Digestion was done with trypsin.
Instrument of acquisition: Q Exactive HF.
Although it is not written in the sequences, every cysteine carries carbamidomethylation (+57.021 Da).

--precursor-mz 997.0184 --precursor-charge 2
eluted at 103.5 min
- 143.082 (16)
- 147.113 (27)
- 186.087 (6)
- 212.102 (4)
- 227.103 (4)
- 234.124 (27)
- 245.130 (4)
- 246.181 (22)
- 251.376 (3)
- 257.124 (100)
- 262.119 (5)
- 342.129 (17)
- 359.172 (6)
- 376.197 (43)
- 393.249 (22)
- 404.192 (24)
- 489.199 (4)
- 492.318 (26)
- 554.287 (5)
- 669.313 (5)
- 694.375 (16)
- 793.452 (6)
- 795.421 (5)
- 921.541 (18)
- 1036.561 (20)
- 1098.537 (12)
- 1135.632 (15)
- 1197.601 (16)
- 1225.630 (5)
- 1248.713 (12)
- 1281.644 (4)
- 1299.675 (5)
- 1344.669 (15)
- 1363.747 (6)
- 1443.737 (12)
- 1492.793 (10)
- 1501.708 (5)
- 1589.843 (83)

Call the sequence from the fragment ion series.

The precursor ion at m/z 997.0184 carries charge 2+, so its neutral mass is 1992.022 Da.

With water plus a proton (19.018) as the starting point, the y ladder from the C-terminus reads:
y1 147.113: +128.095 = K
y2 246.181: +99.068 = V
y3 393.249: +147.068 = F
y4 492.318: +99.069 = V
y6 694.375: +202.057 = a gap (could be D + S, in either order)
y7 793.452: +99.077 = V
y8 921.541: +128.089 = K
y9 1036.561: +115.020 = D
y10 1135.632: +99.071 = V
y11 1248.713: +113.081 = L/I
y12 1363.747: +115.034 = D
y13 1492.793: +129.046 = E
y14 1589.843: +97.050 = P
The gap from the last y ion to the whole peptide (MH+) is 403.19, which corresponds to residues left unassigned

We read the b series from the N-terminus, starting from a proton (1.007):
b2 143.082: +142.075 = maybe A + A
b3 257.124: +114.042 = N
b4 404.192: +147.068 = F
b 1501.708: +1097.516 = residues left unassigned

These singly charged ions give only part of the sequence: [142.075 Da]NFPEDLVDKV[202.057 Da]VFVK. Read L as L or I.

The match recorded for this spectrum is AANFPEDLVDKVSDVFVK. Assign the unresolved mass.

The gap of 142.075 is AA, calculated 142.074.
The gap of 202.057 is SD, calculated 202.059.
The whole peptide comes to 1992.020 Da, against 1992.022 measured.

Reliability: high, 99%
What each peak is: 143.082: b2 | 147.113: y1 | 186.087: AN internal | 227.103: PE internal | 234.124: NF-CO internal | 245.130: FP internal | 246.181: y2 | 257.124: b3 | 262.119: NF internal | 342.129: PED internal | 359.172: NFP internal | 376.197: a4 | 393.249: y3 | 404.192: b4 | 489.199: FPED internal | 492.318: y4 | 669.313: PEDLVD internal | 694.375: y6 | 793.452: y7 | 795.421: y14^2 | 921.541: y8 | 1036.561: y9 | 1135.632: y10 | 1248.713: y11 | 1281.644: b12-H2O | 1363.747: y12 | 1492.793: y13 | 1501.708: b14 | 1589.843: y14